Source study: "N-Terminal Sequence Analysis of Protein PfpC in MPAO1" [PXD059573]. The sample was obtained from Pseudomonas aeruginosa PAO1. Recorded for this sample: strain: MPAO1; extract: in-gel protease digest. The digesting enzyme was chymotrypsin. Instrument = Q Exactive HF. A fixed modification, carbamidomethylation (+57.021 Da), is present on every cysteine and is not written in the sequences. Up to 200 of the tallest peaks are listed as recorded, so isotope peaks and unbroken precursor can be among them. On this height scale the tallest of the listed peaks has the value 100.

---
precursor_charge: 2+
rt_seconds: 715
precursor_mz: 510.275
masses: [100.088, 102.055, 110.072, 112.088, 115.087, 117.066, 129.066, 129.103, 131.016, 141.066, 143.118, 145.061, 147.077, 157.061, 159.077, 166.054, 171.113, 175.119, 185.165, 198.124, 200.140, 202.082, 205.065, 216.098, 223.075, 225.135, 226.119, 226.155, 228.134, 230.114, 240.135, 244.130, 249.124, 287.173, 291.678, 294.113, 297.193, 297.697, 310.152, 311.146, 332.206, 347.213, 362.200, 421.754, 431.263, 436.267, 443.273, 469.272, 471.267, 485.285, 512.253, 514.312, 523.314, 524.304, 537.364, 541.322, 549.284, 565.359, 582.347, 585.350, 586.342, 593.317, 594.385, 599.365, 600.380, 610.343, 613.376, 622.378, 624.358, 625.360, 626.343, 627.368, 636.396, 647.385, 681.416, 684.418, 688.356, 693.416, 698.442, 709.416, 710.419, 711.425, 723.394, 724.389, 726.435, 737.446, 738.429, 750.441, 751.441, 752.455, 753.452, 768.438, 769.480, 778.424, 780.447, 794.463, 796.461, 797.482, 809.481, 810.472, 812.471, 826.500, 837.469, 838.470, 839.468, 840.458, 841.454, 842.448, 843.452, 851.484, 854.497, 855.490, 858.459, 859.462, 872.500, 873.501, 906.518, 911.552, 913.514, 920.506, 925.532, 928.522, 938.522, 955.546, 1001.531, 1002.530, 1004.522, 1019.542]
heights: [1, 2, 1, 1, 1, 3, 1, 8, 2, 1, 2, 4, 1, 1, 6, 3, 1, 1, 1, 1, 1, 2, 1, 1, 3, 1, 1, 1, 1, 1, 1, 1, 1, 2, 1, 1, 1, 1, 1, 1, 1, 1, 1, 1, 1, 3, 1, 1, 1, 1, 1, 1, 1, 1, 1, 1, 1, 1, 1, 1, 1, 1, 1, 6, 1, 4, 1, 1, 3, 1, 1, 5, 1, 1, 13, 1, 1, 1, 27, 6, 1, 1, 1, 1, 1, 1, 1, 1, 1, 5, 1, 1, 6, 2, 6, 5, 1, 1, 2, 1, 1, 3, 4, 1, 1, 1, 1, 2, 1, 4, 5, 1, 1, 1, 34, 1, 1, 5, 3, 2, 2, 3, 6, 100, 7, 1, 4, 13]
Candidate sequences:
1. SGGIRRVAGM(+15.99) 90%
Calculated mass: 1018.5342 Da; Backbone bonds with an ion: 7 of 9; Protein match: Putative 2C-like protein phosphatase (PA4673.14, C6JW52); Species: Pseudomonas aeruginosa; Observed mass: 1018.535 Da; Termini: one end was not made by the enzyme
Fragment ions:
y1-CH4SO: 102.055
Imm-R-NH3: 112.088
a2: 117.066
b2: 145.061
y2-CH4SO: 159.077
y1: 166.054
b3: 202.082
y2-H2O: 205.065
y2: 223.075
y3-CH4SO: 230.114
y3: 294.113
a5: 443.273
b5: 471.267
y5-CH4SO: 485.285
y5: 549.284
b6-NH3: 610.343
b6: 627.368
y6-NH3: 688.356
a7: 698.442
b7-NH3: 709.416
b7-NH3 13C: 710.419
b7: 726.435
a8: 769.480
b8-NH3: 780.447
b8: 797.482
a9: 826.500
b9-NH3: 837.469
b9-NH3 13C: 838.470
b9-NH3 13C2: 839.468
b9: 854.497
y8-NH3: 858.459
y8-NH3 13C: 859.462
p: 1019.542